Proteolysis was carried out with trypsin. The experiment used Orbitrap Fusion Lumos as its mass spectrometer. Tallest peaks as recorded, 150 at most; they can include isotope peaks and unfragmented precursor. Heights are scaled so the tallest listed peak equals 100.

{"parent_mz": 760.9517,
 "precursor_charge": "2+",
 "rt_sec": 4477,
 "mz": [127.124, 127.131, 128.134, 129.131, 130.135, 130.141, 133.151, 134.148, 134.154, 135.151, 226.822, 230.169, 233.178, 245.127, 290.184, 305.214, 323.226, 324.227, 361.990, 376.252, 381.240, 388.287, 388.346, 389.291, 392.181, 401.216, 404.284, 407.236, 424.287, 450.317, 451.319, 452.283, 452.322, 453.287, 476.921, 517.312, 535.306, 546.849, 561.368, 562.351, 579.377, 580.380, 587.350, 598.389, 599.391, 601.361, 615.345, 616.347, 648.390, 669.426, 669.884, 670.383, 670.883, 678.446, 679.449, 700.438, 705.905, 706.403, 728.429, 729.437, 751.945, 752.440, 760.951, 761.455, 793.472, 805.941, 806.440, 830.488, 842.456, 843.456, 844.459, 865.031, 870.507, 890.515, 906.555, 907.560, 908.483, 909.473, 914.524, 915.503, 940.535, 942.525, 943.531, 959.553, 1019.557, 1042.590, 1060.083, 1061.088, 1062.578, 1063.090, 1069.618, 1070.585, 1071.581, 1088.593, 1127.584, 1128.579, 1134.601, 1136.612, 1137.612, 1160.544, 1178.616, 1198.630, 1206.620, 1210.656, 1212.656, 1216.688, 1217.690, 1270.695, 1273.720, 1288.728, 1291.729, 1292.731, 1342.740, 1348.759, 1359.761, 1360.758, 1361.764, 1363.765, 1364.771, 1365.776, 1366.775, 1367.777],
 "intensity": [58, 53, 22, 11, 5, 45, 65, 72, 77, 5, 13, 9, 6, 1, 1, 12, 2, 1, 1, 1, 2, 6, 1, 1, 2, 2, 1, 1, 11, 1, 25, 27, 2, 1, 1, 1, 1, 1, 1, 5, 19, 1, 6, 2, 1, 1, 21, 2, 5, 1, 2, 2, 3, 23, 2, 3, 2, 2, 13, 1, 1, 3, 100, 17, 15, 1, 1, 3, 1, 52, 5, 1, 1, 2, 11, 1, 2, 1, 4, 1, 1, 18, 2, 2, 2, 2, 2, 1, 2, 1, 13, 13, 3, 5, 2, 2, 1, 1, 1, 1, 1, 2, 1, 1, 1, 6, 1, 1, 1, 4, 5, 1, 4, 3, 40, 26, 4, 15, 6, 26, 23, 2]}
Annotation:
* 127.124 = tag reporter
* 127.131 = tag reporter
* 128.134 = tag reporter
* 129.131 = tag reporter
* 130.135 = tag reporter
* 130.141 = tag reporter
* 133.151 = tag reporter
* 134.148 = tag reporter
* 134.154 = tag reporter
* 135.151 = tag reporter
* 305.214 = intact tag
* 392.181 = internal-YLD
* 424.287 = a1
* 451.319 = y1
* 452.283 = b1
* 452.322 = y1 isotope
* 453.287 = b1 isotope
* 561.368 = y2-H2O
* 562.351 = y2-NH3
* 579.377 = y2
* 580.380 = y2 isotope
* 587.350 = a2
* 615.345 = b2
* 616.347 = b2 isotope
* 678.446 = y3
* 679.449 = y3 isotope
* 700.438 = a3
* 728.429 = b3
* 729.437 = b3 isotope
* 751.945 = precursor-H2O++
* 752.440 = precursor-NH3++
* 760.951 = precursor++
* 761.455 = precursor++ isotope
* 793.472 = y4
* 843.456 = b4
* 844.459 = b4 isotope
* 906.555 = y5
* 907.560 = y5 isotope
* 914.524 = a5
* 942.525 = b5
* 943.531 = b5 isotope
* 1042.590 = a6
* 1069.618 = y6
* 1070.585 = b6
* 1071.581 = b6 isotope
Rank 1: [TMTpro]-FYLDVQK[TMTpro]
Reliability: 0.99
Theoretical neutral mass: 1519.8896 Da; Backbone bonds with an ion: 6 of 6; Residues whose order the peaks leave open: none